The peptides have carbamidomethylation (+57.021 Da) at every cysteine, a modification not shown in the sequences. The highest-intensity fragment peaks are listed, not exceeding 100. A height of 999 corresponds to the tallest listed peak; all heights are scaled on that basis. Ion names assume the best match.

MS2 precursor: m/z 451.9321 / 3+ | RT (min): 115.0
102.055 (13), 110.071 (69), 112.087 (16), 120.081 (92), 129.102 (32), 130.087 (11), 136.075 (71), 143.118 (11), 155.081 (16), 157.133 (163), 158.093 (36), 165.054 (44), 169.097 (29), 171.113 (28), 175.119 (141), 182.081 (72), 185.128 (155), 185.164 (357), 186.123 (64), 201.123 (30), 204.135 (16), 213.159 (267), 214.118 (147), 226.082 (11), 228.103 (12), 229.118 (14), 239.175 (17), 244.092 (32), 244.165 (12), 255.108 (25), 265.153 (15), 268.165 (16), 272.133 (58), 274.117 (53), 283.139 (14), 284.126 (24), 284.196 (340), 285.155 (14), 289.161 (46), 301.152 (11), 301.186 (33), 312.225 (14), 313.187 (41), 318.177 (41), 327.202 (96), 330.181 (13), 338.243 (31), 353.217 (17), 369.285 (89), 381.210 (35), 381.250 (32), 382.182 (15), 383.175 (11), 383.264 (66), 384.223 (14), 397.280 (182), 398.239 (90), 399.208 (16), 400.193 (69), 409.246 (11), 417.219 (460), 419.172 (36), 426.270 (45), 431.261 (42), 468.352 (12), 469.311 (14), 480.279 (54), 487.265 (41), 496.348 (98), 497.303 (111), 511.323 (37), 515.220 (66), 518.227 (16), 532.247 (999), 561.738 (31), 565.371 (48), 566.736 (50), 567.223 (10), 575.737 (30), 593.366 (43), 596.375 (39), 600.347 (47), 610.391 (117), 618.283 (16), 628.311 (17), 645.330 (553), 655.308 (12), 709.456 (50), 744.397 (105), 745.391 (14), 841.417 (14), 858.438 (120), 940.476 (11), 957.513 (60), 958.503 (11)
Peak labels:
mz,ion
175.119,y1
289.161,y2
417.219,y3
532.247,y4
645.330,y5
744.397,y6
858.438,y7
957.513,y8
213.159,b2
284.196,b3
397.280,b4
496.348,b5
610.391,b6
709.456,b7
158.093,y1-NH3
272.133,y2-NH3
399.208,y3-H2O
400.193,y3-NH3
515.220,y4-NH3
841.417,y7-NH3
940.476,y8-NH3
593.366,b6-NH3
185.164,a2
369.285,a4
468.352,a5
143.118,internal VA-CO
157.133,internal AI-CO
171.113,internal VA
185.128,internal AI
186.123,internal VN-CO
201.123,internal ID-CO
214.118,internal VN
229.118,internal ID
244.092,internal DQ
313.187,internal VNV
327.202,internal IVN
383.264,internal VAIV
398.239,internal AIVN
426.270,internal IVNV
112.087,immonium R-NH3
Ranking:
#1 LVAIVNVIDQNR, probability 0.99
Modified residues: none
Neutral mass: 1352.774 Da

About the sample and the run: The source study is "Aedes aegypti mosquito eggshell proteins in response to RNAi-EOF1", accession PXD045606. organism=Aedes aegypti aegypti. Eggshells enriched by Dounce homogenization and filtration, extracted in 6 M guanidine HCl, ethanol precipitated, run 1 cm into SDS-PAGE gel, in-gel trypsin/LysC digestion, Q Exactive Plus nanoESI LC-MS/MS. Sample details: material: eggshell from mature ovarian follicles; extract: 6 M guanidine hydrochloride extraction, gel band; time: 4 days after blood meal. The protease used was trypsin. Instrument = Q Exactive Plus.